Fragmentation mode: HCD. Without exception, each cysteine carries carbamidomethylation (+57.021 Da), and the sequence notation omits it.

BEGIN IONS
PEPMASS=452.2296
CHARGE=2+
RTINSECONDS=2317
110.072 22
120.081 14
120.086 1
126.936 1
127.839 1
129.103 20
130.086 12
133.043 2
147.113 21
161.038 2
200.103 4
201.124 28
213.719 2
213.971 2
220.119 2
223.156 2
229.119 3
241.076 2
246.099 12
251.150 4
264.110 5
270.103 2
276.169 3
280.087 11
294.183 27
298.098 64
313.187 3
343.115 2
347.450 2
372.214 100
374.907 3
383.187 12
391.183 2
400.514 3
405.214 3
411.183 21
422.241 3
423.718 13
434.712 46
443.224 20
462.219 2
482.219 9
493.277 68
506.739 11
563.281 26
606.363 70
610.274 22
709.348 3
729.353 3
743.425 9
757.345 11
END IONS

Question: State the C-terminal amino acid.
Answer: Lysine (K).

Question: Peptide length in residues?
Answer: A total of 7 residues.

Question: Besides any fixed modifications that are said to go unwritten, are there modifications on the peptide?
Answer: No, there is none to report.

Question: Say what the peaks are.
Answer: 110.072 -> immonium H; 120.081 -> immonium F; 129.103 -> y1-H2O; 130.086 -> y1-NH3; 133.043 -> a1; 147.113 -> y1; 200.103 -> int(AQ); 223.156 -> int(HI-CO); 251.150 -> int(HI); 270.103 -> a2; 276.169 -> y2-H2O; 280.087 -> b2-H2O; 294.183 -> y2; 298.098 -> b2; 313.187 -> int(IAQ); 372.214 -> y6^2+; 383.187 -> a3; 405.214 -> y3-NH3; 411.183 -> b3; 422.241 -> y3; 443.224 -> precursor-H2O^2+; 482.219 -> b4; 493.277 -> y4; 606.363 -> y5; 610.274 -> b5; 729.353 -> a6; 743.425 -> y6; 757.345 -> b6

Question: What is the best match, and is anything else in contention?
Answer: CHIAQFK
Estimated confidence: confident, 99%

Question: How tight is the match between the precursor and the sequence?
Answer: The expected m/z is 452.2289, making the error +1.5 ppm.

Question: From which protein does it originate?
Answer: Interferon lambda-3 (IFNL3, Q8IZI9), residues 37 to 43 (not unique: other genes encoding it, 1).

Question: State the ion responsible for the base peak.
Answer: Ion y6^2+ is the peak at m/z 372.214: the last 6 residues (HIAQFK), charge 2+.